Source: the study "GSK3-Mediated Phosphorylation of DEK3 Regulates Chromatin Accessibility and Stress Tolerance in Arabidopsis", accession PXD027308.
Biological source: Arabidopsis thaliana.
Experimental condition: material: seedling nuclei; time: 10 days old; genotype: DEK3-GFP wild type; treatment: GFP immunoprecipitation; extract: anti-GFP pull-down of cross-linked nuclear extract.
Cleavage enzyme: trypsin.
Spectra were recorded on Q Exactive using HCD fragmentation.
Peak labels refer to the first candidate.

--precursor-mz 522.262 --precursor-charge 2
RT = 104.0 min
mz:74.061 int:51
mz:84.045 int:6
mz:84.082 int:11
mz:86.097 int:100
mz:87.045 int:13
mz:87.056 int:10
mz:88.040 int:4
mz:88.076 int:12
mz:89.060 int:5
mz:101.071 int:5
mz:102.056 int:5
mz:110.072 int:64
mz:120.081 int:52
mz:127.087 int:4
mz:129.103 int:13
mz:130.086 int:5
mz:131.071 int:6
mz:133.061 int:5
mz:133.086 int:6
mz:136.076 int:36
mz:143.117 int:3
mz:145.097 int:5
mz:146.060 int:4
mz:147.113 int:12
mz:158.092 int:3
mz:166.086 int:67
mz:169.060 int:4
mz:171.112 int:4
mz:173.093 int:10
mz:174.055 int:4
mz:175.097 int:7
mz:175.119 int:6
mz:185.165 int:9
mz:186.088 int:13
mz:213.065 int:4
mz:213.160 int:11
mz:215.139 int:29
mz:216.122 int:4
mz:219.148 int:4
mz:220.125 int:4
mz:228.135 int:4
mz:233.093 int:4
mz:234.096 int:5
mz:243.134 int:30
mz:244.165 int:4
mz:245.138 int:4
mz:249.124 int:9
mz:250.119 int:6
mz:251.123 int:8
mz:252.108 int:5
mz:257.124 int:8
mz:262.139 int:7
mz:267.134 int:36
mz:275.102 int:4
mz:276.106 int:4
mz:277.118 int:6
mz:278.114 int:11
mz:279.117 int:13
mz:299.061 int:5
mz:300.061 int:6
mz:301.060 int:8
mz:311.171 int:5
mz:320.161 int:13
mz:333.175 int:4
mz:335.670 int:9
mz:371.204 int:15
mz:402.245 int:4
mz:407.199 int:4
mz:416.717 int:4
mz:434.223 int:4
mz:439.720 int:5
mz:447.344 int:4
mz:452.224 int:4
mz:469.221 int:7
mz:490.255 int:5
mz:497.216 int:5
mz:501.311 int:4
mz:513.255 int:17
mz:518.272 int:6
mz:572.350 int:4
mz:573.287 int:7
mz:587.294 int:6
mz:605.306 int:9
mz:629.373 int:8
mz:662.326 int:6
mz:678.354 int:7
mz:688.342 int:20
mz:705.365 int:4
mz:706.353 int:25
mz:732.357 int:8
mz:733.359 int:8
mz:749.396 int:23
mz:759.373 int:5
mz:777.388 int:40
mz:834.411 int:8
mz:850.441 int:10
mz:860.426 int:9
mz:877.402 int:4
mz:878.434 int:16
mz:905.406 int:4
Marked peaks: y1 +F 166.09 | y2 +T 267.13 | b3 +RVD 371.20 | b4 +F 518.27 | b5 +S 605.31 | b6 +T 706.35 | b7 +A 777.39 | b8 +T 878.43 | b8²⁺ 439.72 | y2-H2O 249.12 | y3-H2O 320.16 | b5-H2O 587.29 | b6-H2O 688.34 | b7-H2O 759.37 | b8-H2O 860.43 | a6 678.35 | a7 749.40 | a8 850.44 | precursor-H2O²⁺ 513.26 | T immonium 74.06 | D immonium 88.04 | F immonium 120.08
Rank 1: RVDFSTATF (prob. 0.99)
Mods: none
Intensity explained: 38%
Cleavage: one end was not made by the enzyme
Residues the ladder does not order: R1-D3